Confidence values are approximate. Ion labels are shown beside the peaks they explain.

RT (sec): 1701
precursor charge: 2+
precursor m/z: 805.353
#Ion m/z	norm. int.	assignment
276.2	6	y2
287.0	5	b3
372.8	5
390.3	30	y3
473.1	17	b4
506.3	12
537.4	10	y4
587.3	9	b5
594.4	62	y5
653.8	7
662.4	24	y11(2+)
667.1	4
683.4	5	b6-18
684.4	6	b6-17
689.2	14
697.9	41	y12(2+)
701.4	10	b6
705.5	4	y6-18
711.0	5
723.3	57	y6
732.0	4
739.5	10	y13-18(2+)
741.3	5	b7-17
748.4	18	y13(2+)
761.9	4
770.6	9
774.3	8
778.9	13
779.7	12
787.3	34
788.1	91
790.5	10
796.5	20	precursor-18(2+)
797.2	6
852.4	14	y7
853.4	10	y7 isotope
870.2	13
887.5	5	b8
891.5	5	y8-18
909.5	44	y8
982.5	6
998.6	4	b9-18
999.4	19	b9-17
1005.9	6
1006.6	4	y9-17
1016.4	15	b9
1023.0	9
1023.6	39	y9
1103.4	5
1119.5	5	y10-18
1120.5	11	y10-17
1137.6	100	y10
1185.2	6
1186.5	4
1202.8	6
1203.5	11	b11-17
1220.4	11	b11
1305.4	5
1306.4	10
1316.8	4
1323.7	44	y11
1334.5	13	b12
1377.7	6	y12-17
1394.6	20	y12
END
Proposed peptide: NTAWNNGEEGFNTR
P(correct): 0.99
PTMs: none
Backbone bonds with an ion: 12 of 13

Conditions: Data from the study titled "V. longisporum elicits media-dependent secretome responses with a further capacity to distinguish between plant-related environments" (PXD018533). The sample comes from Verticillium longisporum. Recorded for this sample: strain: Vl43; material: culture supernatant (exoproteome); medium: simulated xylem medium; time: 4 days in test medium after 4 days pre-culture. The digest was prepared with trypsin. Precursors were fragmented using CID; instrument: LTQ Orbitrap Velos. Low-resolution MS/MS; allow 0.5 m/z on fragment masses.